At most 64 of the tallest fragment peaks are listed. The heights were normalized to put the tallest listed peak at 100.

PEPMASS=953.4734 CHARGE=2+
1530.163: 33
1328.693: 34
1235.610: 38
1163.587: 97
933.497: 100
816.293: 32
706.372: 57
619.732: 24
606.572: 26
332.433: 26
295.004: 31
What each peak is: 706.372 = y7, 933.497 = y10 +GAV, 1163.587 = y12 +TE
Proposed sequence: ILDDNTATEGAVSSQLSGK, probability 0.60; or other, probability 0.40

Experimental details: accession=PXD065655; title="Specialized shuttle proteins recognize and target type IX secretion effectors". Organism(s): Flavobacterium johnsoniae. Experimental condition: strain: CJ1827 (streptomycin-resistant derivative of ATCC 17061); material: cell lysate; medium: Casitone Yeast Extract (CYE); extract: anti-GFP co-immunoprecipitation after DSSO cross-linking. Enzymatic digestion was performed using trypsin. Instrument = Q Exactive Plus. Fragments with a clear isotope pattern were recalculated as singly charged ions.